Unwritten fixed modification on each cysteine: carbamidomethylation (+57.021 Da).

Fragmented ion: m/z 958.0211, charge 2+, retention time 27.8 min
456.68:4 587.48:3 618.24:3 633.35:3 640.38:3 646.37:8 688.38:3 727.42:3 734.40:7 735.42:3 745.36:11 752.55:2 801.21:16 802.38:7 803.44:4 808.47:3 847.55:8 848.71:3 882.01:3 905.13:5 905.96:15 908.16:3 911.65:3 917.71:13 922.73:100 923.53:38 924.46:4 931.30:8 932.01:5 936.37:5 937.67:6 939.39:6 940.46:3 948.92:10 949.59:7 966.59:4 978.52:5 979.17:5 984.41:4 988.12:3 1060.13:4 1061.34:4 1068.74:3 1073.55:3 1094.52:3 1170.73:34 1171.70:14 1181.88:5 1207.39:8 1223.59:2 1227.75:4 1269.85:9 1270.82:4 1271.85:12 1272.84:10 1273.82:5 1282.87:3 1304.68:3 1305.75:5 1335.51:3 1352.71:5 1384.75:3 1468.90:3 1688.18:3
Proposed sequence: KVSESDVPILLTGESGVGK
Probability correct: 99%
PTMs: none | Theoretical neutral mass: 1914.0310 Da | Matched intensity: 30% | Backbone bonds with an ion: 8 of 18 | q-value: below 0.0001
Peaks accounted for:
ion	m/z
y7+	633.35
y8+	734.40
y9+	847.55
y12+	1170.73
y13+	1269.85
y14+	1384.75
y16++	801.21
b6+	646.37
b7+	745.36
b10+	1068.74
b12+	1282.87
b14+	1468.90
b7-H2O+	727.42
b9-H2O+	937.67
precursor-H2O++	948.92
y8+ 13C	735.42
y9+ 13C	848.71
y12+ 13C	1171.70
y13+ 13C	1270.82

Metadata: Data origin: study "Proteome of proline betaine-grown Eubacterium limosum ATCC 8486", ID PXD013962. Sample organism: Eubacterium limosum. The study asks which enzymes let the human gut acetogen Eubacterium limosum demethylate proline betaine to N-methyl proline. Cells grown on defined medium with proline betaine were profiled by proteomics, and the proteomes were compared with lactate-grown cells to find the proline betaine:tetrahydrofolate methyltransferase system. Recorded for this sample: strain: ATCC 8486; material: cells; medium: defined medium with 50 mM proline betaine; treatment: growth substrate proline betaine. The protease used was trypsin. Analysis was carried out on Orbitrap Fusion. Fragment m/z values are accurate only to about 0.5.